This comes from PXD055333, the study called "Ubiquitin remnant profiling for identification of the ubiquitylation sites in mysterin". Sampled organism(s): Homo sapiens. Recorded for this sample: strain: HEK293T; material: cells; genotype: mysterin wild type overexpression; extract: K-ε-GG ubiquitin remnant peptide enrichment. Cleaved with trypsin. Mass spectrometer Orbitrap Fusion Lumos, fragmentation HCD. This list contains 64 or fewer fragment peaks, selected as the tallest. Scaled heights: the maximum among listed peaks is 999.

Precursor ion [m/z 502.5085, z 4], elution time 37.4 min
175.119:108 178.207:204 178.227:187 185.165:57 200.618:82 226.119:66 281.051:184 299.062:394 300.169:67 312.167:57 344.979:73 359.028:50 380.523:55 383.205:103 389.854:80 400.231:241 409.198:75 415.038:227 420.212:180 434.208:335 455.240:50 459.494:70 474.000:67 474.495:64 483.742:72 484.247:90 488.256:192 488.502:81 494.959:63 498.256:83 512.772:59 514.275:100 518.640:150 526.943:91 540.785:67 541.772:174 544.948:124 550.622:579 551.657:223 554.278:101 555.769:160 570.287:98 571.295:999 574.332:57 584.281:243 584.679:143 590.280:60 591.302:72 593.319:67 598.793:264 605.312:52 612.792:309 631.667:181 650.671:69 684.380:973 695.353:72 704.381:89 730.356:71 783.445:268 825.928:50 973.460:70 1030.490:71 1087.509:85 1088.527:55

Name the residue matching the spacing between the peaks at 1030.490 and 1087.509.
A gap of 57.019 fits glycine (G), residue mass 57.021.

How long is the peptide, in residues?
The peptide is 17 residues long.

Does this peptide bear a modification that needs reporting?
Yes. Modification(s): a diglycine remnant of ubiquitin on K2.

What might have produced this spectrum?
DK[+114.0429]ADRTQTGHVLGNPQR - high

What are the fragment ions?
175.119 y1, 200.618 y3^2, 226.119 int PQ, 383.205 y3-NH3, 400.231 y3, 498.256 precursor-NH3^4, 514.275 y4, 526.943 y14^3, 550.622 y15^3, 571.295 y5, 612.792 b10^2, 684.380 y6, 783.445 y7, 1030.490 b8, 1087.509 b9

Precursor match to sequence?
Since the calculated m/z is 502.5083, the error works out to +0.3 ppm.

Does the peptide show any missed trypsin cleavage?
Cleavage was missed after R5, for a total of 1.

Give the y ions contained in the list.
y1, y3, y4, y5, y6, y7, y14 and y15.

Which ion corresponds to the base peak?
m/z 571.295 is assigned as y5, that is, the last 5 residues (GNPQR), charge 1+.